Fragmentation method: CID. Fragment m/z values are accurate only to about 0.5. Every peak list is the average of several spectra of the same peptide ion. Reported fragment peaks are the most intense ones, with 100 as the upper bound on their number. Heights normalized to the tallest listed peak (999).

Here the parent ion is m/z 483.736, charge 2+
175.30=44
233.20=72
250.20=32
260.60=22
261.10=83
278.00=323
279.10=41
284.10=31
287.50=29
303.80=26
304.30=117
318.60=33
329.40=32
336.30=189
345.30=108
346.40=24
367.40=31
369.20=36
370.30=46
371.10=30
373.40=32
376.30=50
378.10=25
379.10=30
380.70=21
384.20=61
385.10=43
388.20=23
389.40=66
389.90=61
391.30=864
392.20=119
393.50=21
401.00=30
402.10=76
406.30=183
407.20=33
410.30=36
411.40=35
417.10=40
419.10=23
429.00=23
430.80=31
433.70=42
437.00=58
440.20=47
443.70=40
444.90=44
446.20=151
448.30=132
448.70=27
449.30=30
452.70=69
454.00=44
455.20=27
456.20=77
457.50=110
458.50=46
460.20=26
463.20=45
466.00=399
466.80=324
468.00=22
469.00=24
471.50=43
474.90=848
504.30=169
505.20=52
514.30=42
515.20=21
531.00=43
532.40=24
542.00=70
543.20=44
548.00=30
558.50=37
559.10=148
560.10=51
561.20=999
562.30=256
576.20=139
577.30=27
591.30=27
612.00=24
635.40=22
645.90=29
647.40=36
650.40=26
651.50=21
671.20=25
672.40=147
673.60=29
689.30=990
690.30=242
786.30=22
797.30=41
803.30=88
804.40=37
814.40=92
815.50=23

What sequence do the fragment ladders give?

From precursor m/z 483.736 and charge 2+, the neutral mass comes to 965.457 Da.

From the C-terminus, the y series, with water plus one proton (19.018) as its origin:
y2 304.30: +285.28 = maybe E + R, or V + W; order not shown
y3 391.30: +87.00 = S
y4 504.30: +113.00 = L/I
y5 561.20: +56.90 = G
y6 689.30: +128.10 = K/Q
y7 803.30: +114.00 = N
Beyond the last y ion, up to the whole peptide (MH+): 163.16 = Y

For the b series, read from the N-terminus and start from a proton (1.007):
b2 278.00: +276.99 = maybe N + Y; order not shown
b3 406.30: +128.30 = K/Q
b4 463.20: +56.90 = G
b5 576.20: +113.00 = L/I
Spacing between the final b ion and MH+ minus water: 372.25 = a mass that would fit W + W

Sequence with mass gaps: YN(K/Q)GLS(285.28 Da). L = Leu or Ile.

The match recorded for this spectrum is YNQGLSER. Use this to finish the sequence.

- ER: calculated 285.144, observed 285.28
Its calculated mass is 965.457 Da, and the precursor gives 965.457.

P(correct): 99%
Marked peaks:
ion	m/z
y2	304.30
y3	391.30
y4	504.30
y5	561.20
y6	689.30
y6^2	345.30
y7	803.30
b2	278.00
b3	406.30
b4	463.20
b5	576.20
y6-H2O^2	336.30
b2-NH3	261.10
b3-H2O	388.20
b4-NH3	446.20
b5-NH3	559.10
a3	378.10
parent-H2O^2	474.90
y3+i	392.20
b3+i	407.20
y4+i	505.20
b5-NH3+i	560.10
y5+i	562.30
b5+i	577.30
y6+i	690.30
y7+i	804.40